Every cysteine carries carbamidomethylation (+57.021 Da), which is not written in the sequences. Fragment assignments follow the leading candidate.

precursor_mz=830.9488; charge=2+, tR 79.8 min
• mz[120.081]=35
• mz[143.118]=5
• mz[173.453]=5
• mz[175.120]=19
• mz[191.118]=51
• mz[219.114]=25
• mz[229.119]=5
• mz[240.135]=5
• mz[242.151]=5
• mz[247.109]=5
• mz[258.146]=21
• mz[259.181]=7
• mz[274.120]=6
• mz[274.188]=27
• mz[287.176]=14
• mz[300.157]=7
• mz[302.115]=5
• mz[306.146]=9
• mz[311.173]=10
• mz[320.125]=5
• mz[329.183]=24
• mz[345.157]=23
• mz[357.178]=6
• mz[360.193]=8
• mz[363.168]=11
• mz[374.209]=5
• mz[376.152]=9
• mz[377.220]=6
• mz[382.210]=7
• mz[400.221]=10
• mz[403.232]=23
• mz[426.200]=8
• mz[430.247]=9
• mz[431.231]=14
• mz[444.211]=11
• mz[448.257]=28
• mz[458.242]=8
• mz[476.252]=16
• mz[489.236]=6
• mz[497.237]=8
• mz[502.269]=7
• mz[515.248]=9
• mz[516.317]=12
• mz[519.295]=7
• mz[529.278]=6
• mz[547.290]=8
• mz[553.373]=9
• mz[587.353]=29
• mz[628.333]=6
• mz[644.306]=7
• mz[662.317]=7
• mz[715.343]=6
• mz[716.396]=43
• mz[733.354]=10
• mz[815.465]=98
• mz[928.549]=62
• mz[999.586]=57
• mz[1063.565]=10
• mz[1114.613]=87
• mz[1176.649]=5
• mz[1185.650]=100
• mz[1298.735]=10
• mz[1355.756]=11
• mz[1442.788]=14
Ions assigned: 120.081 (immonium F); 175.120 (y1+); 191.118 (a2+); 219.114 (b2+); 229.119 (int VE); 240.135 (int SGL-H2O); 242.151 (int GLA); 258.146 (int SGL); 274.188 (y2+); 300.157 (int LAD); 306.146 (b3+); 329.183 (int SGLA); 345.157 (b4-H2O+); 357.178 (int GLAD); 363.168 (b4+); 403.232 (y3+); 448.257 (a5+); 458.242 (b5-H2O+); 476.252 (b5+); 516.317 (y4+); 519.295 (a6+); 529.278 (b6-H2O+); 547.290 (b6+); 587.353 (y5+); 644.306 (b7-H2O+); 662.317 (b7+); 715.343 (b8-H2O+); 716.396 (y6+); 733.354 (b8+); 815.465 (y7+); 928.549 (y8+); 999.586 (y9+); 1114.613 (y10+); 1185.650 (y11+); 1298.735 (y12+); 1355.756 (y13+); 1442.788 (y14+)
Possible identities:
- AFSGLADAIVEAIEVR - 0.99
Formula: C74H121N19O24; Intensity explained: 81%; Bonds covered: 14 of 15; Stretches of unproven order: A1-F2

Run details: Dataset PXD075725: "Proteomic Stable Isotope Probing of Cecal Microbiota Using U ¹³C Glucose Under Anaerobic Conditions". Experimental condition: organism: mouse cecal microbiota; treatment: 100% U-13C glucose labelling; medium: deoxygenated M9 medium with 0.3 g/L sodium thioglycolate; setting: anaerobic incubation. The enzyme used for digestion was trypsin. Fragmentation was carried out by HCD, with Orbitrap Fusion Lumos as the instrument.